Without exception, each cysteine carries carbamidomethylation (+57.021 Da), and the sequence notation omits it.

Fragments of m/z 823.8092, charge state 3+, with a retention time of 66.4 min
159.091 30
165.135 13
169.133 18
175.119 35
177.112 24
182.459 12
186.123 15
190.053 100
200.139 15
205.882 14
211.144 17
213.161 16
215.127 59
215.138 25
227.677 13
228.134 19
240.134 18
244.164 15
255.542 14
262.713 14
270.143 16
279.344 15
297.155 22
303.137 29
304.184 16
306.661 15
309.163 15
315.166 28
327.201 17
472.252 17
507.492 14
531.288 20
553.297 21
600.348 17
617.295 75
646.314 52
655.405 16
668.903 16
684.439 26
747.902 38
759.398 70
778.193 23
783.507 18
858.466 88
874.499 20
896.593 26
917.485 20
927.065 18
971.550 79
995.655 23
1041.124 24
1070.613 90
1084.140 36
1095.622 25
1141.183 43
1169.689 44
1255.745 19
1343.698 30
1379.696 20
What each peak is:
175.119  y1
190.053  b1
200.139  int. NL-CO
213.161  int. LV
228.134  int. NL
297.155  int. LSN-H2O
303.137  b2
315.166  int. LSN
327.201  int. NLV
531.288  y4
553.297  b5-CH4SO
617.295  b5
646.314  y5
759.398  y6
858.466  y7
927.065  y16^2+
971.550  y8
1070.613  y9
1084.140  y19^2+
1169.689  y10
Possible peptides:
#1 [Acetyl]-M[Oxidation]LSNLVVTKQKVVLVIDELNR, probability 0.99
Mods: acetylation on the N-terminus and oxidation on M1
Calculated mass: 2468.4036 Da
Intensity explained: 52%
Backbone bonds with an ion: 11 of 20
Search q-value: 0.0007
From protein: Elongator complex protein 5 (Elp5, Q24050)
Position in protein: 1-21
Taxon: Drosophila melanogaster
Precursor neutral mass: 2468.406 Da
Residues whose order the peaks leave open: S3-L5, V6-K11, E18-N20

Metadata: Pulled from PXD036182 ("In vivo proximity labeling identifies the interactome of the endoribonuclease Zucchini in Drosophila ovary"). This sample is of Drosophila melanogaster origin. Conditions of this sample: material: ovary; extract: streptavidin-enriched biotinylated peptides. Enzyme used for proteolysis: trypsin. Data were collected with HCD fragmentation on Orbitrap Eclipse.